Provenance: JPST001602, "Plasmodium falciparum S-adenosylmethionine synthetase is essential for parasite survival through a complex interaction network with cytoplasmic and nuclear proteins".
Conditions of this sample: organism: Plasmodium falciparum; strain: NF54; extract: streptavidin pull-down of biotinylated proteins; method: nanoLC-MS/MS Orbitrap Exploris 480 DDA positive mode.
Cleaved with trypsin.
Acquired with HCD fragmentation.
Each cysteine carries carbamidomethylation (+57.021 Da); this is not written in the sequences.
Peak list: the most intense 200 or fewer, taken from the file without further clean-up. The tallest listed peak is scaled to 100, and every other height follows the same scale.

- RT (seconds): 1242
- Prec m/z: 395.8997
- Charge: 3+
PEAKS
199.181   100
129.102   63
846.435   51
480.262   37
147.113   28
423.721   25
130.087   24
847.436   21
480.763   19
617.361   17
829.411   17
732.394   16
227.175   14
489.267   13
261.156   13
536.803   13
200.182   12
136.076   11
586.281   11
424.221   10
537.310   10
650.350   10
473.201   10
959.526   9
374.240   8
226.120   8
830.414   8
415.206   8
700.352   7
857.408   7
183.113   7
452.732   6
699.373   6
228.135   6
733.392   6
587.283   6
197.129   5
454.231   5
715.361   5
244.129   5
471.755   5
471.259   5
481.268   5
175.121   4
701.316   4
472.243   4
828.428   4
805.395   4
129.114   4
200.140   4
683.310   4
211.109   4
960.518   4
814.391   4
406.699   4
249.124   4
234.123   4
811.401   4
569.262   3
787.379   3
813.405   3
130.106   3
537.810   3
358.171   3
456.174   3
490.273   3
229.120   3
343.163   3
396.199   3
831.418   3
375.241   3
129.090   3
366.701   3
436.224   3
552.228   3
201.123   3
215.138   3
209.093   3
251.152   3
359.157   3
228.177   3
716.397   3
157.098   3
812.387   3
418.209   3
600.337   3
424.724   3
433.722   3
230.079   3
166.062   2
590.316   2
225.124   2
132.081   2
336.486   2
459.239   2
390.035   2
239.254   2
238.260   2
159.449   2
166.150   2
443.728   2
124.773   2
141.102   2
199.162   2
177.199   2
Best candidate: IIINDKDLNK
Estimated confidence: 99%
Mods: none
Chemical formula: C52H92N14O17
Error: +0.7 ppm
Matched intensity: 73%
Bonds covered: 9 of 9
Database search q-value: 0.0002
Stretches of unproven order: none
Peaks accounted for: 147.11 [y1]; 261.16 [y2]; 374.24 [y3]; 489.27 [y4]; 617.36 [y5]; 732.39 [y6]; 366.70 [y6^2]; 846.44 [y7]; 423.72 [y7^2]; 959.53 [y8]; 480.26 [y8^2]; 536.80 [y9^2]; 227.18 [b2]; 129.10 [y1-H2O]; 130.09 [y1-NH3]; 244.13 [y2-NH3]; 471.26 [y4-H2O]; 472.24 [y4-NH3]; 600.34 [y5-NH3]; 715.36 [y6-NH3]; 828.43 [y7-H2O]; 829.41 [y7-NH3]; 415.21 [y7-NH3^2]; 471.76 [y8-NH3^2]; 199.18 [a2]; 200.14 [internal IN-CO]; 201.12 [internal DL-CO]; 228.14 [internal IN]; 229.12 [internal DL]; 230.08 [internal ND]; 343.16 [internal IND]; 358.17 [internal NDK]; 359.16 [internal DKD]; 473.20 [internal NDKD]; 130.11 [y1-H2O+i]; 200.18 [a2+i]; 228.18 [b2+i]; 375.24 [y3+i]; 424.22 [y7^2+i]; 424.72 [y7^2+2i]; 480.76 [y8^2+i]; 481.27 [y8^2+2i]; 490.27 [y4+i]; 733.39 [y6+i]; 830.41 [y7-NH3+i]; 831.42 [y7-NH3+2i]; 847.44 [y7+i]